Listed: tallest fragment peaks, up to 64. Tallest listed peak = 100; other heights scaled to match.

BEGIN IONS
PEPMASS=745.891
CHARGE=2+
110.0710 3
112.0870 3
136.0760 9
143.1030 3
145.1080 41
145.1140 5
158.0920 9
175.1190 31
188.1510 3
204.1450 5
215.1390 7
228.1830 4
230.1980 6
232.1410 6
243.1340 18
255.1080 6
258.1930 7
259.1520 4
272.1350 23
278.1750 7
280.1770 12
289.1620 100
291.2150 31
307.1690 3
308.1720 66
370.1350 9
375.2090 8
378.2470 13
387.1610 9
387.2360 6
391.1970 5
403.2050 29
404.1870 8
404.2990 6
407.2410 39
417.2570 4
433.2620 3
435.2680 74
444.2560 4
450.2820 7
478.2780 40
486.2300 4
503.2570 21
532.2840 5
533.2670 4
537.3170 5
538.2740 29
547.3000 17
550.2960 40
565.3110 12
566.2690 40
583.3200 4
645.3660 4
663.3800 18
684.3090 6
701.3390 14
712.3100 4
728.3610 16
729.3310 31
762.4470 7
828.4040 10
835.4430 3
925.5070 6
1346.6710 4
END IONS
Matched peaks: 291.2150 y1; 378.2470 y2; 435.2680 y3; 550.2960 y4; 663.3800 y5; 762.4470 y6; 925.5070 y7; 232.1410 b1; 289.1620 b2; 403.2050 b3; 566.2690 b4; 729.3310 b5; 828.4040 b6; 417.2570 y3-H2O; 532.2840 y4-H2O; 533.2670 y4-NH3; 645.3660 y5-H2O; 712.3100 b5-NH3; 204.1450 a1; 375.2090 a3; 538.2740 a4; 701.3390 a5; 136.0760 Imm-Y; 145.1080 tag ion
Call: [iTRAQ4plex]-SGNYYVLN[Deamidated]GSK[iTRAQ4plex] (confident, 99%)
Mods: an iTRAQ 4-plex tag on the N-terminus, deamidation on N8 and an iTRAQ 4-plex tag on K11; Elemental formula: C61[13C]6H103N15[15N]2O21; Theoretical neutral mass: 1489.7656 Da; Backbone bonds with an ion: 10 of 10; Protein match: Short/branched chain specific acyl-CoA dehydrogenase, mitochondrial (Acadsb, Q9DBL1); Residues: 195-205; Organism: Mus musculus

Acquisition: Organism: Mus musculus. Sample details: material: sperm; itraq mix: Cmtm4 knockout and wild type. Digestion protease: trypsin. Mass spectrometer used: Q Exactive.